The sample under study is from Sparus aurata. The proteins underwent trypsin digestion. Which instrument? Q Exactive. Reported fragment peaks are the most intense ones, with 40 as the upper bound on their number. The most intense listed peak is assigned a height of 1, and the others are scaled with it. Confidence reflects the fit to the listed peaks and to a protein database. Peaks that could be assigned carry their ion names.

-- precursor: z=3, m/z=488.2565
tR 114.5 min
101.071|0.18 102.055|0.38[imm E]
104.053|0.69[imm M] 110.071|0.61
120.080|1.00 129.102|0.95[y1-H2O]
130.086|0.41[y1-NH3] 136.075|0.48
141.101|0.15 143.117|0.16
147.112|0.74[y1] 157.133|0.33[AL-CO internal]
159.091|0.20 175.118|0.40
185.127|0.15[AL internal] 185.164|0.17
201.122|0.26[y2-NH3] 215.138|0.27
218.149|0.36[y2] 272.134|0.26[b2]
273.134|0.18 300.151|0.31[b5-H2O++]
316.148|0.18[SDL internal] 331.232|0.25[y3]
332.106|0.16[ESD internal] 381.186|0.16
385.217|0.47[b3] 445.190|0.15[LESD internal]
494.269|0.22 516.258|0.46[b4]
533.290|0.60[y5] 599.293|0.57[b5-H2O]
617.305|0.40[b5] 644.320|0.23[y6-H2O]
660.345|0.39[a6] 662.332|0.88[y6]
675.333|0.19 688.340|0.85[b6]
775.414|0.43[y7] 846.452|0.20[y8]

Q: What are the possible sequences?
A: RDLMTALESDLAK
Match probability: 0.99

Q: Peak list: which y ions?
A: y1, y2, y3, y5, y6, y7 and y8.

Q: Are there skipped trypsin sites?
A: 1, after R1.

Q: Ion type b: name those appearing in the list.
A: b2, b3, b4, b5 and b6.

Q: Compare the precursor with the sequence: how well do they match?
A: m/z calculated: 488.2572. Resulting error: -1.4 ppm.